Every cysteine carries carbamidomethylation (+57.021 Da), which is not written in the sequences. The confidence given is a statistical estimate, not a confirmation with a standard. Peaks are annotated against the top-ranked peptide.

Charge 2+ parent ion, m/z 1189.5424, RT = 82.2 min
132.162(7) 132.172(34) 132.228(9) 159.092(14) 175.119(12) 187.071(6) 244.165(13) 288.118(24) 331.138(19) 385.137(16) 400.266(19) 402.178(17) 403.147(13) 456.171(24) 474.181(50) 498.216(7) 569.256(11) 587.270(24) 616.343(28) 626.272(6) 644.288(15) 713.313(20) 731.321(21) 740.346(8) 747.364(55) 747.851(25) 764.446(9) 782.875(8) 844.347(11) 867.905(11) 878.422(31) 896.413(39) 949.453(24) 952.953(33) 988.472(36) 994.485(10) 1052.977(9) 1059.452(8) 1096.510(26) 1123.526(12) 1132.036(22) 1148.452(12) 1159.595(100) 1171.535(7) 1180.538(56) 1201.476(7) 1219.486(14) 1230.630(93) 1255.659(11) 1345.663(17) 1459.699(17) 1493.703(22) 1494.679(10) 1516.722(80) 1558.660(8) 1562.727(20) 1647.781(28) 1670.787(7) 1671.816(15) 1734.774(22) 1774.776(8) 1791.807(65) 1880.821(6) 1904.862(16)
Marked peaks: b2+ at 187.07, y2+ at 244.17, int. ASE at 288.12, b4-H2O+ at 385.14, y3+ at 400.27, b4+ at 403.15, b5-H2O+ at 456.17, b5+ at 474.18, b6-H2O+ at 569.26, b6+ at 587.27, y5+ at 616.34, b7-H2O+ at 626.27, b7+ at 644.29, b8-H2O+ at 713.31, b8+ at 731.32, b9-H2O+ at 844.35, y16++ at 867.91, y7+ at 878.42, y17++ at 896.41, y8+ at 949.45, y18++ at 952.95, y19++ at 988.47, b21-NH3++ at 1059.45, y21++ at 1096.51, y22-NH3++ at 1123.53, y22++ at 1132.04, b12+ at 1148.45, y10+ at 1159.60, p-H2O++ at 1180.54, b13-H2O+ at 1201.48, b13+ at 1219.49, y11+ at 1230.63, y12+ at 1345.66, y13+ at 1459.70, y14+ at 1516.72, y15+ at 1647.78, y16+ at 1734.77, y17-NH3+ at 1774.78, y17+ at 1791.81
Putative peptide: DASEALGSMGNDAPLAMMSERPK, very high, 99%
Intensity explained: 74%; Bonds covered: 17 of 22; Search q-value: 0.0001; Neutral mass: 2377.070 Da

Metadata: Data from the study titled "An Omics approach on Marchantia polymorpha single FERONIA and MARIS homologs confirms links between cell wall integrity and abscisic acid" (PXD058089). Material from Marchantia polymorpha was analysed. Sample conditions: run type: fraction series; material: thallus with rhizoids; pooled conditions: Tak-1, Tak-2, Mpfer-1, Mpmri-1; extract: strong cation exchange fractionation; fraction: SCX fraction 7. Digestion of the proteins employed trypsin. The mass spectrometer used was Q Exactive Plus, with HCD as the fragmentation method.